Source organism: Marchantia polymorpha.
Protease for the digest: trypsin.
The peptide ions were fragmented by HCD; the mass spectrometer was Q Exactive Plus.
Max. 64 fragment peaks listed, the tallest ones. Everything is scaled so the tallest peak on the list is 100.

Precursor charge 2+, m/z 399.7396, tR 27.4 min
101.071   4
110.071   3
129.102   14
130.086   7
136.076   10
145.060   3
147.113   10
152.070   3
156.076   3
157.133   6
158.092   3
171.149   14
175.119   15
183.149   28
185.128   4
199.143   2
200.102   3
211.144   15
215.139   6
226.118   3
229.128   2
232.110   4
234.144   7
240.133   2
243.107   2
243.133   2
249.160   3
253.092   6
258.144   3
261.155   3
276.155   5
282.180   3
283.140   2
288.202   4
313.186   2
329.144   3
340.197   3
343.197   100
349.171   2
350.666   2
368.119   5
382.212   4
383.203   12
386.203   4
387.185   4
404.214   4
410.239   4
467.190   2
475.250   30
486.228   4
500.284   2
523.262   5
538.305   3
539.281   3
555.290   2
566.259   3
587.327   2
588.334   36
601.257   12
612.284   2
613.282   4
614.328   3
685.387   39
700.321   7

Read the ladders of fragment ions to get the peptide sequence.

With a charge of 2+, the precursor at m/z 399.7396 amounts to 797.465 Da as a neutral molecule.

Start at 19.018 (water plus a proton) and follow the y series from the C-terminus:
y1 147.113: +128.095 = K
y2 276.155: +129.042 = E
y3 404.214: +128.059 = Q
y4 475.250: +71.036 = A
y5 588.334: +113.084 = L/I
y6 685.387: +97.053 = P
Subtract the last y ion from the whole peptide (MH+): 113.08 = L/I

The sequence assigned to this spectrum is LPLAQEK, and its computed mass is 797.465 Da. The steps do not tell L from I, so the letters chosen there are not shown by the ladders.

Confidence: 0.99
Interpreted peaks: 343.20 (y6^2); 685.39 (y6); 588.33 (y5); 475.25 (y4); 183.15 (a2); 211.14 (b2); 129.10 (y1-H2O); 147.11 (y1); 130.09 (y1-NH3); 157.13 (int LA-CO); 276.16 (y2); 185.13 (int LA); 101.07 (imm(Q)); 404.21 (y3); 410.24 (int PLAQ); 387.19 (y3-NH3); 386.20 (y3-H2O); 258.14 (y2-H2O); 200.10 (int AQ); 539.28 (int PLAQE); 282.18 (int PLA); 329.14 (int AQE); 313.19 (int LAQ)